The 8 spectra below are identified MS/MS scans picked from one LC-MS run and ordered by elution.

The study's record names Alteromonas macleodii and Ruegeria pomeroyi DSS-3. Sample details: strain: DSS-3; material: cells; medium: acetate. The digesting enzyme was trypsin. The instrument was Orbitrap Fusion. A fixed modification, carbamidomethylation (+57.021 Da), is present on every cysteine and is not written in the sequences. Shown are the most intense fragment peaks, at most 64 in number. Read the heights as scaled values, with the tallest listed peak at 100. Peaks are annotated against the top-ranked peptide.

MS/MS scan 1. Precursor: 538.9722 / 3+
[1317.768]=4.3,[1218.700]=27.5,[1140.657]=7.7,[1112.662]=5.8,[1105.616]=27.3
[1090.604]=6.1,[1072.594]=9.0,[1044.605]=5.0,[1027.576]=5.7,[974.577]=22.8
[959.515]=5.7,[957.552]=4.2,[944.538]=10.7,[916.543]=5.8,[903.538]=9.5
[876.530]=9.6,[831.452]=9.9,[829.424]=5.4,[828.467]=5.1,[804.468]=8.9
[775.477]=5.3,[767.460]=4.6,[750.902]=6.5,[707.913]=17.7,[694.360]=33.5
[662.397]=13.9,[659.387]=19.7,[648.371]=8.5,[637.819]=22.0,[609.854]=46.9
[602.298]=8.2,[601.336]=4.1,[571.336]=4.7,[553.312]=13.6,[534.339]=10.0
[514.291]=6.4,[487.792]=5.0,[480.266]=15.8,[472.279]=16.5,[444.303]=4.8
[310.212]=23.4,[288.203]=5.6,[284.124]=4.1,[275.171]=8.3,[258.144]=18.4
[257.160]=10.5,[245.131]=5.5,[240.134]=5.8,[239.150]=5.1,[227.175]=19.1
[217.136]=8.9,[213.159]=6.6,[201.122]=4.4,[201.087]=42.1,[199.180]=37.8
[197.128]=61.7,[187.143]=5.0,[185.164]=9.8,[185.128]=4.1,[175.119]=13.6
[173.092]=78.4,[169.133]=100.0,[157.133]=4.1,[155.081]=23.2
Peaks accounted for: {"275.171": "y2 +QK", "648.371": "y5 +PYI", "804.468": "y6 +R", "903.538": "y7 +V", "974.577": "y8 +A", "487.792": "y8²⁺", "1105.616": "y9 +M", "553.312": "y9²⁺", "1218.700": "y10 +L", "609.854": "y10²⁺", "1317.768": "y11 +V", "659.387": "y11²⁺", "707.913": "y12²⁺ +P", "472.279": "y12³⁺", "201.087": "b2 +AE", "257.160": "y2-H2O", "258.144": "y2-NH3", "957.552": "y8-NH3", "601.336": "y10-NH3²⁺", "694.360": "b7-H2O", "173.092": "a2", "169.133": "internal-PV-CO", "185.164": "internal-VL-CO", "197.128": "internal-PV", "213.159": "internal-VL", "217.136": "internal-LM-CO", "245.131": "internal-LM", "310.212": "internal-PVL"}
Putative peptide: AEPVLMAVRPYIQK
P(correct): 0.99
Alternatives: -

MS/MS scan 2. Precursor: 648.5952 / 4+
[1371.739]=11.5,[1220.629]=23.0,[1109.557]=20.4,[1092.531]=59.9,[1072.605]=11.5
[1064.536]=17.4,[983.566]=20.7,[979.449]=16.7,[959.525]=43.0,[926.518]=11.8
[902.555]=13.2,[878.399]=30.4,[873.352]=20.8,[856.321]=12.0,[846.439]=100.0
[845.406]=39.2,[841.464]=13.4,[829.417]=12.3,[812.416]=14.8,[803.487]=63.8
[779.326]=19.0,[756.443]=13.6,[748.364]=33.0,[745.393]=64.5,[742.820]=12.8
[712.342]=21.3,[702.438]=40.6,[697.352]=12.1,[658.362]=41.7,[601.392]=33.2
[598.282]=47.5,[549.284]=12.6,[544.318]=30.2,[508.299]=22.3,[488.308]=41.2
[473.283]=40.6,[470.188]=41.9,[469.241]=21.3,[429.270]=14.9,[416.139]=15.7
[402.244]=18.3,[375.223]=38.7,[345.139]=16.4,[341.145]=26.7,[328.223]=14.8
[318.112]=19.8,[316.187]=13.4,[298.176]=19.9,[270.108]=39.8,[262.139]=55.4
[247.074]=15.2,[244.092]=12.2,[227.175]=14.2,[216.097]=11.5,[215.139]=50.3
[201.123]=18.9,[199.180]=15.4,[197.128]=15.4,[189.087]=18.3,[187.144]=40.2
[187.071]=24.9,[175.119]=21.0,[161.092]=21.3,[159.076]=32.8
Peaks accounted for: {"262.139": "y2 +DK", "375.223": "y3 +I", "488.308": "y4 +L", "601.392": "y5 +L", "702.438": "y6 +T", "803.487": "y7 +T", "402.244": "y7²⁺", "902.555": "y8 +V", "1371.739": "y13", "189.087": "b2 +TS", "779.326": "b7", "878.399": "b8 +V", "979.449": "b9 +T", "1092.531": "b10 +I", "1220.629": "b11 +K", "845.406": "b16²⁺", "161.092": "a2", "1064.536": "a10", "244.092": "internal-GDA", "270.108": "internal-PGD", "298.176": "internal-TTL-H2O", "316.187": "internal-TTL", "328.223": "internal-TLL", "341.145": "internal-PGDA", "429.270": "internal-TTLL", "470.188": "internal-PGDAE"}
Putative peptide: TSDGRDFVTIKPGDAEVTTLLIDK
P(correct): 0.99
Alternatives: -
Probably mixed in: DANDLTNELLTSNAANLR, 3+, precursor 648.99. Ions: y1 175.119, b2 187.071, b4 416.139, y4 473.283, y5 544.318, y6 658.362, y7 745.393, y8 846.439, b8 873.352, y9 959.525, y10 1072.605

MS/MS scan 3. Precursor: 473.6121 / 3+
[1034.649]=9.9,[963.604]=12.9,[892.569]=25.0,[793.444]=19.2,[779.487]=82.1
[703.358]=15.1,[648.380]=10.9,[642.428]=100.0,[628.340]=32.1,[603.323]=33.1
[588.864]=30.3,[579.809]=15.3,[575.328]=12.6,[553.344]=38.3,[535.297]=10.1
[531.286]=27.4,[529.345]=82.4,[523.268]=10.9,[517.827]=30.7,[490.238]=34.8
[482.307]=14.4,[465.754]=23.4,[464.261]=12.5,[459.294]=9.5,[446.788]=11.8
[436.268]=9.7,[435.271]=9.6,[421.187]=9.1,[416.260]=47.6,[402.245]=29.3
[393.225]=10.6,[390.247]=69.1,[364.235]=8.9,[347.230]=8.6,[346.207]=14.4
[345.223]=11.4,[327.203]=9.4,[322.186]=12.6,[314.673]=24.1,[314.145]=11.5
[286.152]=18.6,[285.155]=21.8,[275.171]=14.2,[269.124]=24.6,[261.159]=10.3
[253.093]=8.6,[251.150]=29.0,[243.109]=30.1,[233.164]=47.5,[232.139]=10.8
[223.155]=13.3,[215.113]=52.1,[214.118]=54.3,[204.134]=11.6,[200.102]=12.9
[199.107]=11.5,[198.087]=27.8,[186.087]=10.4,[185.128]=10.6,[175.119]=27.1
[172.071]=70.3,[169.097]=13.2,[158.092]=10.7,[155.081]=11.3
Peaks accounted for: {"175.119": "y1 +R", "232.139": "y2 +G", "345.223": "y3 +L", "416.260": "y4 +A", "529.345": "y5 +I", "642.428": "y6 +L", "779.487": "y7 +H", "390.247": "y7²⁺", "892.569": "y8 +L", "446.788": "y8²⁺", "963.604": "y9 +A", "482.307": "y9²⁺", "1034.649": "y10 +A", "517.827": "y10²⁺", "553.344": "y11²⁺ +A", "588.864": "y12²⁺ +A", "172.071": "b3 +GGG", "243.109": "b4 +A", "314.145": "b5 +A", "158.092": "y1-NH3", "215.113": "y2-NH3", "286.152": "a5", "185.128": "internal-AL", "186.087": "internal-GGA", "200.102": "internal-GAA", "214.118": "internal-AAA", "223.155": "internal-LH-CO", "251.150": "internal-LH", "285.155": "internal-AAAA", "322.186": "internal-ALH", "327.203": "internal-AAAL", "364.235": "internal-LHL", "393.225": "internal-AALH", "435.271": "internal-ALHL"}
Putative peptide: GGGAAAAALHLIALGR
P(correct): 0.99
Alternatives: -
Probably mixed in: RFGELLDELAAGK, 3+, precursor 473.59. Ions: y2 204.134, y3 275.171, y4 346.207, y5 459.294, b4 490.238, b5 603.323, y7 703.358

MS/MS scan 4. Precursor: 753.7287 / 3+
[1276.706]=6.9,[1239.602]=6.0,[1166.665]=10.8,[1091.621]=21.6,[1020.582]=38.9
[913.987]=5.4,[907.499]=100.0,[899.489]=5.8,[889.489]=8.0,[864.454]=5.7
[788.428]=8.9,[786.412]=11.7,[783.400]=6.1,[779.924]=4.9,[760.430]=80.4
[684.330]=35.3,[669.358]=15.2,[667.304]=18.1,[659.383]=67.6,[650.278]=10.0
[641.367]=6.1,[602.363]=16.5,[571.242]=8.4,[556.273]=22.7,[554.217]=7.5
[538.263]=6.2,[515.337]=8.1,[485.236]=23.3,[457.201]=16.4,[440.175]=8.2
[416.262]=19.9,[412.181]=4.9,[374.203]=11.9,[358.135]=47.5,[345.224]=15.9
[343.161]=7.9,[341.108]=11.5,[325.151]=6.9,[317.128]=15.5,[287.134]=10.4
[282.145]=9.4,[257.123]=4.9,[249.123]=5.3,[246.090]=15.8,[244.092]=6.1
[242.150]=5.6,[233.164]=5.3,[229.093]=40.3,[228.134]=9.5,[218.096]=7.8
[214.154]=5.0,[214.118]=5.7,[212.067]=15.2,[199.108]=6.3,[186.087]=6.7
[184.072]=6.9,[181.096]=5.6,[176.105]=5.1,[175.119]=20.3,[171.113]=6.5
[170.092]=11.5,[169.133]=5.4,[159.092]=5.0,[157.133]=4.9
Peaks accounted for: {"175.119": "y1 +R", "345.224": "y3 +GL", "416.262": "y4 +A", "602.363": "y6 +SV", "659.383": "y7 +G", "760.430": "y8 +T", "907.499": "y9 +F", "1020.582": "y10 +L", "1091.621": "y11 +A", "1276.706": "y13 +GQ", "788.428": "y16²⁺ +PTT", "229.093": "b2 +NN", "358.135": "b3 +E", "457.201": "b4 +V", "571.242": "b5 +N", "684.330": "b6 +L", "1239.602": "b12", "641.367": "y7-H2O", "889.489": "y9-H2O", "212.067": "b2-NH3", "341.108": "b3-NH3", "440.175": "b4-NH3", "554.217": "b5-NH3", "667.304": "b6-NH3", "171.113": "internal-VA", "181.096": "internal-PT-H2O", "186.087": "internal-GQ", "199.108": "internal-PT", "214.118": "internal-VN", "228.134": "internal-NL", "242.150": "internal-AGL", "244.092": "internal-NE", "249.123": "internal-FT", "257.123": "internal-GQA", "287.134": "internal-TGQ", "325.151": "internal-NEV-H2O", "343.161": "internal-NEV", "485.236": "internal-PTTGQ", "556.273": "internal-PTTGQA"}
Putative peptide: NNEVNLPTTGQALFTGSVAGLR
P(correct): 0.99
Alternatives: -

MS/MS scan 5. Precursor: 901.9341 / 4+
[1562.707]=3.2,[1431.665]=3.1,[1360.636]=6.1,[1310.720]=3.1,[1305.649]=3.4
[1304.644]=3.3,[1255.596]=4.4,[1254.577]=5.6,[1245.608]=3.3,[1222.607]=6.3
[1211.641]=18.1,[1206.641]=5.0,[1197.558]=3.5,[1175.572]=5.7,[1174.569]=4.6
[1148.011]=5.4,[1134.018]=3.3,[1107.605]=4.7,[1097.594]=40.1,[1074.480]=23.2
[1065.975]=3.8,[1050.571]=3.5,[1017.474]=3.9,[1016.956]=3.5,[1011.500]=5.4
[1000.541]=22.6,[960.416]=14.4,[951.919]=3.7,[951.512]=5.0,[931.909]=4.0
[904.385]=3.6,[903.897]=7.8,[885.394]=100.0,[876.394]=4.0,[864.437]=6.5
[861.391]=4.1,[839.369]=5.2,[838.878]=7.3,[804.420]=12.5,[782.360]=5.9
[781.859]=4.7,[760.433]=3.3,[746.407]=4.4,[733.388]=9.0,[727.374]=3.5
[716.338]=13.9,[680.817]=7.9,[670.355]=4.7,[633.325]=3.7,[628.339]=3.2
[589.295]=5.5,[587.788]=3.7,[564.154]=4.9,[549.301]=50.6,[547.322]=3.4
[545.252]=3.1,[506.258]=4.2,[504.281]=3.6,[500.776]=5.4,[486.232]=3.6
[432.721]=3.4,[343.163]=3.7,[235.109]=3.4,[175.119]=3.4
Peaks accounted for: {"175.119": "y1 +R", "547.322": "y5", "733.388": "y7 +GE", "804.420": "y8 +A", "1000.541": "y10 +PV", "500.776": "y10²⁺", "1097.594": "y11 +P", "549.301": "y11²⁺", "1211.641": "y12 +N", "1310.720": "y13 +V", "486.232": "b4", "670.355": "b6 +AL", "727.374": "b7 +G", "864.437": "b8 +H", "432.721": "b8²⁺", "1011.500": "b9 +F", "506.258": "b9²⁺", "1174.569": "b10 +Y", "587.788": "b10²⁺", "1245.608": "b11 +A", "1360.636": "b12 +D", "680.817": "b12²⁺", "1431.665": "b13 +A", "716.338": "b13²⁺", "1562.707": "b14 +M", "781.859": "b14²⁺", "838.878": "b15²⁺ +N", "931.909": "b17²⁺ +EG", "960.416": "b18²⁺ +G", "1016.956": "b19²⁺ +I", "1074.480": "b20²⁺ +D", "1148.011": "b21²⁺ +F", "1197.558": "b22²⁺ +V", "1254.577": "b23²⁺ +N", "235.109": "b4-NH3²⁺", "951.919": "b18-NH3²⁺", "1065.975": "b20-NH3²⁺", "343.163": "internal-GGID", "782.360": "b14²⁺ 13C", "1175.572": "b10 13C"}
Putative peptide: VRDDALGHFYADAMNEGGIDFVNPPVAGELATSR
P(correct): 0.99
Alternatives: -
Probably mixed in: MEAGRPPLVVGFAAETNDVIENATAK, 3+, precursor 900.79. Ions: y5 504.281, b5 545.252, y6 633.325, y7 746.407, b9 951.512, b11 1107.605, y12 1304.644

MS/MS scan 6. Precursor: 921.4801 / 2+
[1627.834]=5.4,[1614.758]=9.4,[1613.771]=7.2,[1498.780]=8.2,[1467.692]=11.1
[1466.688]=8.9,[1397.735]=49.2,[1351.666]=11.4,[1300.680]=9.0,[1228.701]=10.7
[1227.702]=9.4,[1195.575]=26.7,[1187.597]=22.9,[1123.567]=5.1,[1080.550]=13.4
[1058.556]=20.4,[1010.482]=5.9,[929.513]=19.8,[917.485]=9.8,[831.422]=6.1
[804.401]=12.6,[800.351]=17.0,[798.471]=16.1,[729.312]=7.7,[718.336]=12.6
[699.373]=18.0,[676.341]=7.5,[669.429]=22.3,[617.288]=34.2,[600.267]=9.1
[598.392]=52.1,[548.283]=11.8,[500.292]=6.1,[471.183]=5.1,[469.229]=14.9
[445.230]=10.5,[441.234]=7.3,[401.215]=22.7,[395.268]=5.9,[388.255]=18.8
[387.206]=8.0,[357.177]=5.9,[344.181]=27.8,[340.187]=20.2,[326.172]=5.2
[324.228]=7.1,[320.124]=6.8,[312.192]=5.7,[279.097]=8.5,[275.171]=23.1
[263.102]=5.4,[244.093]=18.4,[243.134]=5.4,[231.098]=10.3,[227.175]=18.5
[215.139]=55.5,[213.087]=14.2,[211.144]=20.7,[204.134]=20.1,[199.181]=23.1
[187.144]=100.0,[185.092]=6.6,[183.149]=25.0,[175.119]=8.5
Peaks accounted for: {"204.134": "y2 +GK", "275.171": "y3 +A", "388.255": "y4 +L", "598.392": "y6 +PI", "669.429": "y7 +A", "798.471": "y8 +E", "929.513": "y9 +M", "1058.556": "y10 +E", "1187.597": "y11 +E", "1300.680": "y12 +L", "1397.735": "y13 +P", "699.373": "y13²⁺", "1498.780": "y14 +T", "1627.834": "y15 +E", "215.139": "b2 +TI", "344.181": "b3 +E", "445.230": "b4 +T", "326.172": "b3-H2O", "187.144": "a2", "183.149": "internal-PL-CO", "199.181": "internal-IL-CO", "211.144": "internal-PL", "213.087": "internal-ET-H2O", "227.175": "internal-IL", "231.098": "internal-ET", "243.134": "internal-IE", "312.192": "internal-TPL", "324.228": "internal-PIL", "340.187": "internal-PLE", "395.268": "internal-APIL", "441.234": "internal-IETP", "469.229": "internal-PLEE", "600.267": "internal-PLEEM", "729.312": "internal-PLEEME"}
Putative peptide: TIETPLEEMEAPILAGK
P(correct): 0.99
Alternatives: -

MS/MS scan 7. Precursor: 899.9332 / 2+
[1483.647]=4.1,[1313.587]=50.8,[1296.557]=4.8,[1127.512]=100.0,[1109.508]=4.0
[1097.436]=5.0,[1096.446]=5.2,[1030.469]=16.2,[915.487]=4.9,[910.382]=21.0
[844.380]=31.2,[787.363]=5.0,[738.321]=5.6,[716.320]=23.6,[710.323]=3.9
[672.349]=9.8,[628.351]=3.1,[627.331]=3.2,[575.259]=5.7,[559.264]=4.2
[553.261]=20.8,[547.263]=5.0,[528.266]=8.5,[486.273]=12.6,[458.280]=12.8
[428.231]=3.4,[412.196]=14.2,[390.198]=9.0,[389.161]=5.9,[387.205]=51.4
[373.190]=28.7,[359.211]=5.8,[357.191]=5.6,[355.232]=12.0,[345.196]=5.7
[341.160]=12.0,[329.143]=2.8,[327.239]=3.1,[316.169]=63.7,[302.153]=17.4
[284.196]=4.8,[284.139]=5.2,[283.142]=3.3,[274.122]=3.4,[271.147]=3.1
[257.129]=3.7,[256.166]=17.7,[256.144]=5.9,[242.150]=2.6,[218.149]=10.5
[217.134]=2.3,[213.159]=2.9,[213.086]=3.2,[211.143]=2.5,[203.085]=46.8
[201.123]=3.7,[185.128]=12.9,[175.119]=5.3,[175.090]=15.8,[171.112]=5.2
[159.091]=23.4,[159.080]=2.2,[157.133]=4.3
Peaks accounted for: {"218.149": "y2 +AK", "390.198": "y4 +GD", "553.261": "y5 +Y", "716.320": "y6 +Y", "787.363": "y7 +A", "844.380": "y8 +G", "1030.469": "y9 +W", "1127.512": "y10 +P", "1313.587": "y11 +W", "203.085": "b2 +MA", "316.169": "b3 +I", "387.205": "b4 +A", "486.273": "b5 +V", "672.349": "b6 +W", "201.123": "y2-NH3", "1109.508": "y10-H2O", "1296.557": "y11-NH3", "175.090": "a2", "359.211": "a4", "458.280": "a5", "157.133": "internal-AI-CO", "171.112": "internal-AV", "185.128": "internal-AI", "256.144": "internal-WP-CO", "256.166": "internal-AIA", "284.139": "internal-WP", "284.196": "internal-IAV", "341.160": "internal-PWG", "355.232": "internal-AIAV", "357.191": "internal-AVW", "412.196": "internal-PWGA", "575.259": "internal-PWGAY", "738.321": "internal-PWGAYY", "159.091": "Imm-W"}
Putative peptide: MAIAVWPWGAYYGDAK
P(correct): 0.99
Alternatives: -

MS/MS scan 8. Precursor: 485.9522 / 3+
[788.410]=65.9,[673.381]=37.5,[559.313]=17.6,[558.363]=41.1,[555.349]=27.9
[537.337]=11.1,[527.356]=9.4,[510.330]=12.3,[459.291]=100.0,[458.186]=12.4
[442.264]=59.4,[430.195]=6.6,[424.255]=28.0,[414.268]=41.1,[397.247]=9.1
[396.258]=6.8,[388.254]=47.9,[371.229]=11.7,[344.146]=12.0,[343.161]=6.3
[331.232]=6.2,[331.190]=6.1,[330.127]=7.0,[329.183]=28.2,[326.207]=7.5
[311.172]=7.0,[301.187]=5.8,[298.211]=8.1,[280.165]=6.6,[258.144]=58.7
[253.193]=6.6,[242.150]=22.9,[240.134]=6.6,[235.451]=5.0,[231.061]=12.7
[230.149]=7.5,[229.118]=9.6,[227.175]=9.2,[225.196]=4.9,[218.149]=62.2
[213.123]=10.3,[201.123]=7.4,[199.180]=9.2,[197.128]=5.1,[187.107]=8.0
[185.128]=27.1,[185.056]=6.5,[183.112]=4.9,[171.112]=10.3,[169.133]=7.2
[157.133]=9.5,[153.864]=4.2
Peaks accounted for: {"218.149": "y2 +AK", "331.232": "y3 +I", "388.254": "y4 +G", "459.291": "y5 +A", "230.149": "y5²⁺", "558.363": "y6 +V", "673.381": "y7 +D", "788.410": "y8 +D", "258.144": "b3 +SGL", "371.229": "b4 +L", "442.264": "b5 +A", "555.349": "b6 +L", "201.123": "y2-NH3", "240.134": "b3-H2O", "424.255": "b5-H2O", "537.337": "b6-H2O", "414.268": "a5", "527.356": "a6", "157.133": "internal-LA-CO", "171.112": "internal-GL", "185.128": "internal-LA", "199.180": "internal-LL-CO", "227.175": "internal-LL", "229.118": "internal-LD", "231.061": "internal-DD", "242.150": "internal-AGI", "298.211": "internal-LLA", "330.127": "internal-DDV", "343.161": "internal-DVAG", "344.146": "internal-LDD"}
Putative peptide: SGLLALLDDVAGIAK
P(correct): 0.99
Alternatives: -